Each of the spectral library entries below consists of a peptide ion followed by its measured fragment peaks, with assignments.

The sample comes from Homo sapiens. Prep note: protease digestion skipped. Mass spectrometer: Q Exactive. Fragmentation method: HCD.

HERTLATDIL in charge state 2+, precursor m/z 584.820
84.045	2	immonium E-18
84.081	3	?
86.097	52	immonium L/I
101.071	2	?
102.055	2	immonium E
102.719	2	?
104.071	4	?
110.071	9	immonium H
120.081	3	?
122.081	2	?
129.102	5	?
132.102	11	y1
136.076	2	?
159.091	2	?
166.053	2	?
166.085	1	?
173.093	2	internal AT
184.170	2	?
187.108	1	?
201.087	2	?
201.123	4	internal DI-28
202.107	6	?
215.139	2	internal TL
217.082	2	internal TD
229.118	3	internal DI
240.134	1	?
243.133	3	?
245.186	6	y2
267.108	3	b2
277.085	2	?
284.185	3	?
354.693	3	b6^2+
405.217	3	b7^2+
441.759	1	?
453.726	4	b8-18^2+
462.730	100	b8^2+
484.218	2	?
496.269	1	?
499.279	1	?
505.275	8	?
510.269	1	b9-18^2+
518.786	1	?
519.272	15	b9^2+
527.284	1	?
527.784	2	?
529.281	6	?
575.266	1	?
575.818	5	prec-18^2+
577.309	3	?
637.340	2	b5
643.350	3	?
658.347	1	?
692.379	2	?
695.407	1	?
708.380	4	b6
728.418	1	y7-18
787.395	2	?
791.417	1	b7-18
809.421	2	b7
902.534	2	y8
907.436	1	?
924.453	44	b8
1031.577	3	y9
1037.538	5	b9
Probability correct: 99%

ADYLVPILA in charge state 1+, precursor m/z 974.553
70.066	5	immonium P
73.065	11	?
75.045	5	?
86.097	3	immonium L/I
113.060	3	?
129.091	1	?
131.070	7	?
136.076	9	immonium Y
147.101	18	?
149.081	5	?
183.149	21	internal PI-28
185.117	2	?
203.140	12	y2
205.107	1	?
211.144	51	internal PI
213.159	2	internal LV
221.138	1	?
227.175	1	internal IL
249.160	4	internal YL-28
277.154	10	internal YL
279.097	2	internal DY
286.140	5	?
310.212	2	internal LVP
316.222	2	y3
322.139	1	a3
324.228	25	internal PIL
331.203	1	?
350.134	43	b3
376.223	5	internal YLV
392.181	7	internal DYL
395.264	2	y4-18
397.208	2	?
399.224	4	?
404.181	4	?
413.275	100	y4
417.213	2	?
418.197	2	?
420.177	1	?
421.208	4	?
423.296	1	internal LVPI
435.224	15	a4
445.206	2	b4-18
449.203	6	?
463.218	51	b4
489.268	1	?
491.252	6	internal DYLV
510.293	3	?
512.344	5	y5
516.281	1	?
517.266	5	?
531.283	1	?
534.292	11	a5
544.276	1	b5-18
560.272	2	?
562.287	23	b5
630.350	1	?
659.339	3	b6
673.354	4	?
772.421	2	b7
786.439	3	?
885.509	1	b8
Probability correct: 99%

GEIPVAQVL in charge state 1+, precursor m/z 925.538
70.066	14	immonium P
72.081	9	immonium V
73.065	9	?
84.081	5	?
86.097	33	immonium L/I
129.102	8	?
132.102	11	y1
136.076	7	?
147.102	17	?
169.134	16	?
187.071	6	b2
197.128	22	?
200.103	23	?
213.160	8	y2-18
214.154	6	?
228.135	7	?
231.170	6	y2
235.107	5	?
268.165	30	internal PVA
277.154	6	?
285.192	7	?
288.191	5	?
291.118	9	?
299.171	20	internal VAQ
300.154	14	b3
341.217	9	y3-18
344.145	5	?
348.192	13	?
359.227	8	y3
362.155	30	?
368.229	6	?
396.224	69	internal PVAQ
397.207	13	b4
413.245	6	?
430.267	6	y4
454.230	17	?
467.297	11	?
478.266	6	b5-18
495.293	60	internal PVAQV
496.286	15	?
497.221	7	?
507.207	14	?
525.219	25	?
539.323	6	a6
567.315	20	b6
579.263	7	?
582.289	19	?
598.320	5	?
608.388	6	?
609.365	8	y6-17
610.305	10	?
620.293	19	?
626.387	100	y6
638.303	18	?
664.334	6	?
667.378	6	a7
678.346	5	b7-17
681.357	24	?
695.373	27	b7
719.362	8	?
737.368	9	?
739.471	7	y7
766.455	6	?
794.440	34	b8
Probability correct: 99%

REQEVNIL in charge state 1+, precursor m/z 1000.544
70.066	4	?
72.082	2	immonium V
73.065	2	?
84.081	7	?
86.097	2	immonium L/I
97.071	2	?
109.274	2	?
109.281	3	?
111.165	47	?
111.174	71	?
111.180	2	?
111.276	10	?
111.285	16	?
129.103	8	?
147.101	13	?
201.088	2	?
217.082	2	?
242.151	2	?
243.145	4	?
250.131	11	?
269.125	2	?
286.150	9	b2
313.187	2	?
358.198	2	?
376.191	3	?
425.204	7	?
429.235	6	?
459.221	12	?
471.192	2	?
489.201	54	?
499.284	2	?
526.226	7	b4-17
527.360	2	?
542.326	2	?
542.776	2	?
543.250	19	b4
544.807	2	?
545.314	3	?
554.292	15	?
568.827	2	?
570.325	7	?
572.304	35	?
625.291	3	b5-17
639.852	2	?
640.359	2	?
642.320	5	b5
659.341	5	?
669.395	11	?
687.297	8	?
739.337	6	b6-17
756.361	10	b6
797.450	5	?
824.424	2	?
829.466	2	?
841.452	9	a7
852.420	5	b7-17
868.475	2	?
869.447	17	b7
887.457	26	?
943.483	2	?
958.513	2	?
966.485	5	?
982.549	10	?
983.515	100	prec-17
Probability correct: 95%

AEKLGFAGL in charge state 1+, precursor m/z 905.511
73.065	5	?
84.081	46	immonium K-17
86.097	12	immonium L/I
100.605	4	?
100.613	15	?
100.725	5	?
120.081	10	immonium F
129.102	75	?
131.070	5	?
132.102	4	y1
147.101	11	?
197.164	5	?
201.087	7	b2
240.134	8	internal EK-18
258.144	5	internal EK
260.160	9	y3
276.134	10	internal GFA
299.207	7	internal KLG
311.171	7	?
318.182	14	internal LGF
329.181	30	b3
333.154	5	internal GFAG
361.223	8	?
386.203	6	?
389.218	27	y4-18
399.226	9	?
400.219	4	?
407.229	6	y4
414.273	8	a4
418.238	6	?
424.255	53	b4-18
425.266	7	?
442.266	100	b4
446.283	25	?
456.246	5	?
464.248	7	y5
481.277	4	b5-18
489.319	6	?
499.288	47	b5
517.314	54	?
533.274	6	?
559.327	4	?
570.323	4	?
574.335	12	?
575.324	9	?
577.334	34	y6
603.314	8	?
604.309	11	?
608.324	7	?
608.829	4	?
618.361	21	a6
628.345	16	b6-18
646.355	87	b6
656.343	6	?
672.370	5	?
674.350	7	?
687.425	4	?
689.396	17	a7
699.382	16	b7-18
705.429	44	y7
717.392	85	b7
774.414	23	b8
792.423	10	?
887.500	16	prec-18
Probability correct: 99%